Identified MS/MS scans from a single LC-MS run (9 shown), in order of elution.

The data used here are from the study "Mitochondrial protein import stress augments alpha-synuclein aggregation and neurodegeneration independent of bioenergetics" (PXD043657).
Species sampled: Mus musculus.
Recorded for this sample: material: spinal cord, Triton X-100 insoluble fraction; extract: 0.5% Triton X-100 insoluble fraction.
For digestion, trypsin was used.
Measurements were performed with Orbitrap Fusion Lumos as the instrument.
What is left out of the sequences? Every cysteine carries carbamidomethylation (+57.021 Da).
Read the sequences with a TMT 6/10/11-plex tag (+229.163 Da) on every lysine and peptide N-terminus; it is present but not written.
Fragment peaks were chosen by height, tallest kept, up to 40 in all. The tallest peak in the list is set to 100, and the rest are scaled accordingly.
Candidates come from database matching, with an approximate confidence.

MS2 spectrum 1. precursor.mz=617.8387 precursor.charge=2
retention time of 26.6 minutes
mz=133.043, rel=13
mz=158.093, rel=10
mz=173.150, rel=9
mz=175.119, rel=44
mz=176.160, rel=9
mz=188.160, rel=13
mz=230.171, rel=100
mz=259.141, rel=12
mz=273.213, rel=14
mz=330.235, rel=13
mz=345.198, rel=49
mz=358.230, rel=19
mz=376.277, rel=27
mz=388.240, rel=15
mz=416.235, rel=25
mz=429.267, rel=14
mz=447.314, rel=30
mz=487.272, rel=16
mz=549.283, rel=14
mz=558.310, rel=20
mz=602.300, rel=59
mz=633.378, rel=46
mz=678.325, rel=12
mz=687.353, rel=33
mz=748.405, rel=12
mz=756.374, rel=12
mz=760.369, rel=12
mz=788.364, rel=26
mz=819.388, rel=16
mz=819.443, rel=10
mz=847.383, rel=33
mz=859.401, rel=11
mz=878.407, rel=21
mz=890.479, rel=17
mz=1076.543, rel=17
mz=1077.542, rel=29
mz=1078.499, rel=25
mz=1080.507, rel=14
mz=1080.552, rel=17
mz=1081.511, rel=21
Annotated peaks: tag ion = 230.171; b1 = 345.198; y1 = 376.277; a2 = 388.240; b2 = 416.235; y2 = 447.314; b3 = 487.272; b4 = 602.300; y4 = 633.378; y5 = 748.405; a6 = 760.369; b6 = 788.364; y6 = 819.443; b7 = 859.401; y7 = 890.479
Potential peptides:
  DAADGEAK - confident
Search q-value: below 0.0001
Organism: Mus musculus
Probably co-isolated: QAEECITR/2 at m/z 618.32, with y1 = 175.119; b2 = 429.267; y4 = 549.283; b3 = 558.310; y5 = 678.325; b4 = 687.353; b5 = 847.383; y7 = 878.407

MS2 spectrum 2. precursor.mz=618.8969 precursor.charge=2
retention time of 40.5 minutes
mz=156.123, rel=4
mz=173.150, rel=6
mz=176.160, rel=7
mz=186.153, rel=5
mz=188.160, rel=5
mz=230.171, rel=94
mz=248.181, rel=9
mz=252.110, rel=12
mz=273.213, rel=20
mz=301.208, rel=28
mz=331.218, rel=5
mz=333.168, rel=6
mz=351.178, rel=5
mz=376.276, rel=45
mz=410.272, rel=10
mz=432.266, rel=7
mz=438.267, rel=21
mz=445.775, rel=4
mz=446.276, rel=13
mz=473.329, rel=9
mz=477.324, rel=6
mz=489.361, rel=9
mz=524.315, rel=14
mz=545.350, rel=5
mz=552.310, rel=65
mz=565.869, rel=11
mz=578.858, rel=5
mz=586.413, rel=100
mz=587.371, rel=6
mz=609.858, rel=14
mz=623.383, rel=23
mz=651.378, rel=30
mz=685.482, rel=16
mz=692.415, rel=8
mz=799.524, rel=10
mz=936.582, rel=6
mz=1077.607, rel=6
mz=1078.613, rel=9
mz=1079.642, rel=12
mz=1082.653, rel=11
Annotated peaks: tag ion = 230.171; HN internal = 252.110; a1 = 273.213; b1 = 301.208; HNV internal = 351.178; y1 = 376.276; a2 = 410.272; b2 = 438.267; y2 = 489.361; a3 = 524.315; b3 = 552.310; y3 = 586.413; a4 = 623.383; b4 = 651.378; y4 = 685.482; y5 = 799.524; y6 = 936.582
Potential peptides:
  AHNVPLK - confident
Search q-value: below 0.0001
Organism: Mus musculus

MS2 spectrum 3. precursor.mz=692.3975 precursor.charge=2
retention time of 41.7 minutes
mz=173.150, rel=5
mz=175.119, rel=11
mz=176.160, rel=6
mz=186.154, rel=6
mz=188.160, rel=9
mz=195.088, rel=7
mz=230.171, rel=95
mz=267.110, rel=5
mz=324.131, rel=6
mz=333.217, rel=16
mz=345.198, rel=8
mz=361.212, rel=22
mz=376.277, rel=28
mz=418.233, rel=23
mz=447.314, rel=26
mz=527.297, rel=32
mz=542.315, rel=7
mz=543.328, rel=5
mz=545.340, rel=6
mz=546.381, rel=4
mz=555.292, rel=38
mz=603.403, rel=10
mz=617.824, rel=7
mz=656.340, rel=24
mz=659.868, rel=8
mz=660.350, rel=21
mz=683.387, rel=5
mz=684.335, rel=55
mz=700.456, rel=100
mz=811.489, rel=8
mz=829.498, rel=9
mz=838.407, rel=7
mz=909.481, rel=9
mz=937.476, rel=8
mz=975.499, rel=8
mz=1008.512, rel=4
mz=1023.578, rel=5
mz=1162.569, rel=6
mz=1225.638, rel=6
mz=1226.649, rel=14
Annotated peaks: GH internal = 195.088; tag ion = 230.171; HE internal = 267.110; GHE internal = 324.131; a1 = 333.217; b1 = 361.212; y1 = 376.277; b2 = 418.233; y2 = 447.314; a3 = 527.297; y3 = 546.381; b3 = 555.292; y4 = 603.403; a4 = 656.340; precursor-H2O 2+ = 683.387; b4 = 684.335; y5 = 700.456; y6-H2O = 811.489; y6 = 829.498; b6 = 838.407; a7 = 909.481; b7 = 937.476; b8 = 1008.512; y8 = 1023.578
Potential peptides:
  MGHEPGVAK - confident
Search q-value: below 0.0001
Organism: Mus musculus

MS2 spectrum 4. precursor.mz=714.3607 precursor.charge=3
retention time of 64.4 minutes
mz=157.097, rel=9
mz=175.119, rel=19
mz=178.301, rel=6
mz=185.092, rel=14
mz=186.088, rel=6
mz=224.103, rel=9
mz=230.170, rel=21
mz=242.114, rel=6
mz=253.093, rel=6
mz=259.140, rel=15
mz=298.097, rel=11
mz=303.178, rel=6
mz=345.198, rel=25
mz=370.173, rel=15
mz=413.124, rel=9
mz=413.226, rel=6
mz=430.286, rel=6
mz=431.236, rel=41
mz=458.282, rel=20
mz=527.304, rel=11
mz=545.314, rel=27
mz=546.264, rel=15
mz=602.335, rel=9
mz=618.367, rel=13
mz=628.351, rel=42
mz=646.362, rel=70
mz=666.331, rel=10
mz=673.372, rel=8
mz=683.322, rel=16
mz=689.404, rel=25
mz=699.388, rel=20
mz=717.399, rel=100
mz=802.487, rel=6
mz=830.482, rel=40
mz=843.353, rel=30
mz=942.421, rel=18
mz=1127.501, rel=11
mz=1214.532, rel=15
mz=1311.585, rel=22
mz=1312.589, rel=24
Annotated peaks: PS-CO internal = 157.097; y1 = 175.119; PS internal = 185.092; GQ internal = 186.088; PSG-H2O internal = 224.103; tag ion = 230.170; PSG internal = 242.114; HD internal = 253.093; CH internal = 298.097; y2 = 303.178; b1 = 345.198; PSGQ internal = 370.173; CHD internal = 413.124; y3-H2O = 413.226; a2 = 430.286; y3 = 431.236; b2 = 458.282; b3-H2O = 527.304; b3 = 545.314; y4 = 546.264; a4 = 618.367; b4-H2O = 628.351; b4 = 646.362; y5 = 683.322; a5 = 689.404; b5-H2O = 699.388; b5 = 717.399; a6 = 802.487; b6 = 830.482; y6 = 843.353; y7 = 942.421; y9 = 1127.501; y10 = 1214.532; y11 = 1311.585; y11 isotope = 1312.589
Potential peptides:
  DLSTALPSGQVCHDQQR - confident
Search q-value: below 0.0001
Organism: Mus musculus

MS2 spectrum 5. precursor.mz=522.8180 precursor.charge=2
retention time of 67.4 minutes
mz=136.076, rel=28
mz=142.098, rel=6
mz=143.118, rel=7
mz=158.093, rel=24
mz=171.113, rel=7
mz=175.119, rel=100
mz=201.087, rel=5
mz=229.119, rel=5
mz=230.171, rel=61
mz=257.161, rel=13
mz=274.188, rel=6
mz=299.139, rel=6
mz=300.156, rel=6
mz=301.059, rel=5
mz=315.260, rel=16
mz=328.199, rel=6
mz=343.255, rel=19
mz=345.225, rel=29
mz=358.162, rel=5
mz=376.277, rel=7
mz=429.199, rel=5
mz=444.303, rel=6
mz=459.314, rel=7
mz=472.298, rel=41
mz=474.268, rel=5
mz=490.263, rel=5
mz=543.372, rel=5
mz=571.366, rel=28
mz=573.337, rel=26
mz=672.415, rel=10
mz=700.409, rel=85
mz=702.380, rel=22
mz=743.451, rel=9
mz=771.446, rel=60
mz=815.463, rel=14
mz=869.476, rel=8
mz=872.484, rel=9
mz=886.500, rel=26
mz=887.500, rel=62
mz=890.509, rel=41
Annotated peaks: AV-CO internal = 143.118; y1-NH3 = 158.093; AV internal = 171.113; y1 = 175.119; EA internal = 201.087; EV internal = 229.119; tag ion = 230.171; y2-NH3 = 257.161; y2 = 274.188; VEA internal = 300.156; a1 = 315.260; y3-NH3 = 328.199; b1 = 343.255; y3 = 345.225; EVE internal = 358.162; EVEA internal = 429.199; a2 = 444.303; b2 = 472.298; y4 = 474.268; a3 = 543.372; b3 = 571.366; y5 = 573.337; a4 = 672.415; b4 = 700.409; y6 = 702.380; a5 = 743.451; b5 = 771.446
Potential peptides:
  IEVEAVR - confident
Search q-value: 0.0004

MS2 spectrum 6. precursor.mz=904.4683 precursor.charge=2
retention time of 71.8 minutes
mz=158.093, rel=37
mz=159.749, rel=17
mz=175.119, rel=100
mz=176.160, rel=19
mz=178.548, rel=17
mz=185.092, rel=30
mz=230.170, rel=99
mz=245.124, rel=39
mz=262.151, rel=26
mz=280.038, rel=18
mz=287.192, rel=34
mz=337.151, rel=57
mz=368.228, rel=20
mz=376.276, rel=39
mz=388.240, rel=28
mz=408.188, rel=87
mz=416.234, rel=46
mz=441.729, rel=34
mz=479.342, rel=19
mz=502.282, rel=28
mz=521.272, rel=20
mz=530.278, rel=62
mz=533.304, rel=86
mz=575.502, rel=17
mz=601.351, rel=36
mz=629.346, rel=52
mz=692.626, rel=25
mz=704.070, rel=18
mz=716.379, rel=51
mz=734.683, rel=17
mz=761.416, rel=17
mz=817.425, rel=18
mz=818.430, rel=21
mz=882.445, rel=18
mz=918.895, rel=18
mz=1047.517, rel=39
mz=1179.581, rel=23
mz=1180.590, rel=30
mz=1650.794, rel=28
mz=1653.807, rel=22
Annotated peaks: y1-NH3 = 158.093; y1 = 175.119; tag ion = 230.170; y2-NH3 = 245.124; y2 = 262.151; b1 = 287.192; a2 = 388.240; b2 = 416.234; a3 = 502.282; b3 = 530.278; y5 = 533.304; a4 = 601.351; b4 = 629.346; b5 = 716.379; y7 = 761.416; b6 = 817.425; b8 = 1047.517; y11 = 1179.581; y11 isotope = 1180.590
Potential peptides:
  GENVSTTEVEGTLSR - confident
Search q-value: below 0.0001
Organism: Mus musculus

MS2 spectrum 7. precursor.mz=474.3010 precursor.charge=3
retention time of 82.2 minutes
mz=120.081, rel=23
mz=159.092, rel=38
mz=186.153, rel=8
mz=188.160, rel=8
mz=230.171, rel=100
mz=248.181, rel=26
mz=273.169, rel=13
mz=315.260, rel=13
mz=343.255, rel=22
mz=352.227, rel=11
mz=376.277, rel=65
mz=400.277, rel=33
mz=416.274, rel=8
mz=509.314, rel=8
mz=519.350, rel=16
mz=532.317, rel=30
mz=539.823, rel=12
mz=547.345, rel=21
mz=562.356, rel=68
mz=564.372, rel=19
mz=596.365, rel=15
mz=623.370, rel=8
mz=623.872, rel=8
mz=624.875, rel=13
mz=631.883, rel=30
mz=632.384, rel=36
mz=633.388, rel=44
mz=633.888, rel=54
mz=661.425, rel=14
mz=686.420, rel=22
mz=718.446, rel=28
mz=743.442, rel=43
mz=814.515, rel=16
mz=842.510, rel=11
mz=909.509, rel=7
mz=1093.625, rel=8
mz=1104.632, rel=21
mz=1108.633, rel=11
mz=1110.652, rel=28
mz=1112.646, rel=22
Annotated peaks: imm(F) = 120.081; imm(W) = 159.092; tag ion = 230.171; y2-NH3 2+ = 273.169; a1 = 315.260; b1 = 343.255; b4 2+ = 352.227; y1 = 376.277; b2 = 400.277; a3 = 519.350; y7 2+ = 539.823; b3 = 547.345; y2 = 562.356; y3 = 661.425; b4-NH3 = 686.420; y4 = 718.446; b5-NH3 = 743.442; b6-NH3 = 842.510
Potential peptides:
  LGFRGVWK - confident
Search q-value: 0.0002
Organism: Mus musculus

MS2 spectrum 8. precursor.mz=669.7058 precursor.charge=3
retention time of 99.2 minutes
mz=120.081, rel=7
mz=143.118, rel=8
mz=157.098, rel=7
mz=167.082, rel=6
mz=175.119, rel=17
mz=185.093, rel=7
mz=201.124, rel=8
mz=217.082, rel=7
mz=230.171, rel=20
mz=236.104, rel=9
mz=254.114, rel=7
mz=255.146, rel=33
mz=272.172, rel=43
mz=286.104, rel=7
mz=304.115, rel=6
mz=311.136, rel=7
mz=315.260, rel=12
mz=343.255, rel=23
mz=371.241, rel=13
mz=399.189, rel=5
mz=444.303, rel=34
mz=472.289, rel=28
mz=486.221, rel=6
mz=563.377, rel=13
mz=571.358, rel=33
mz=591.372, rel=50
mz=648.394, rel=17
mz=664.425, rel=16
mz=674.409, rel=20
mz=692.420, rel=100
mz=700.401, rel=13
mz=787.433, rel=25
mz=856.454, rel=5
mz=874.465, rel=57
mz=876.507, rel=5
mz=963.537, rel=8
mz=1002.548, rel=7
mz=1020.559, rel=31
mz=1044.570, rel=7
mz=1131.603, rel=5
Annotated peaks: imm(F) = 120.081; PS-CO internal = 157.098; PS-H2O internal = 167.082; y1 = 175.119; PS internal = 185.093; IS internal = 201.124; SE internal = 217.082; tag ion = 230.171; y2-NH3 = 255.146; y2 = 272.172; SSE-H2O internal = 286.104; SSE internal = 304.115; a1 = 315.260; b1 = 343.255; y3 = 371.241; b2 = 444.303; y4 = 472.289; a3 = 563.377; y5 = 571.358; b3 = 591.372; a4 = 664.425; b4-H2O = 674.409; b4 = 692.420; y6 = 700.401; y7 = 787.433; y8-H2O = 856.454; y8 = 874.465; b6 = 876.507; b7 = 963.537; b8-H2O = 1002.548; b8 = 1020.559; y10 = 1044.570; y11 = 1131.603
Potential peptides:
  ITFTPSSGISSEVTVPR - confident
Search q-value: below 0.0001
Organism: Mus musculus

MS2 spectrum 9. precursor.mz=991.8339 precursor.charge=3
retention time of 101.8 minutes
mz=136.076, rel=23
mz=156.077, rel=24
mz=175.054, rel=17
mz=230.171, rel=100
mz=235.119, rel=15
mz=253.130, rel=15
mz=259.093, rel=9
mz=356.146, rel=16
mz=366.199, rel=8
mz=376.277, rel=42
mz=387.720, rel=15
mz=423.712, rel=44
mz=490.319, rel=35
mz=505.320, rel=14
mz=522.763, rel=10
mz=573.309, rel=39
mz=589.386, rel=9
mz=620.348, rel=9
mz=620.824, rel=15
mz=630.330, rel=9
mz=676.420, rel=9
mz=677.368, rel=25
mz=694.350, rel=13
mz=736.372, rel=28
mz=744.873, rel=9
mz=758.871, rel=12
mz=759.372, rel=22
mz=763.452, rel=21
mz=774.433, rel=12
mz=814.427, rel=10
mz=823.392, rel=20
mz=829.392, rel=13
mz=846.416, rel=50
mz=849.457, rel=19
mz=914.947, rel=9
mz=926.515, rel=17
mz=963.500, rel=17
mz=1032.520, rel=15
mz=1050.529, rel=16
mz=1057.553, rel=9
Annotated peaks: imm(Y) = 136.076; tag ion = 230.171; PEE internal = 356.146; y1 = 376.277; y2 = 505.320; b3 = 573.309; y3 = 620.348; y4 = 677.368; b4 = 736.372; y5 = 814.427; b5 = 849.457; b6 = 963.500; b7-H2O = 1032.520; b7 = 1050.529
Potential peptides:
  LDDYLNSPLPEEIDTNTHGDEK - fairly confident
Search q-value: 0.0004
Organism: Mus musculus
Probably co-isolated: SREEDPTLTEEEISAMYSSVNK/3 at m/z 991.83, with y2 = 490.319; y3 = 589.386; y4 = 676.420; y5 = 763.452; b5 = 846.416; y6 = 926.515; y7 = 1057.553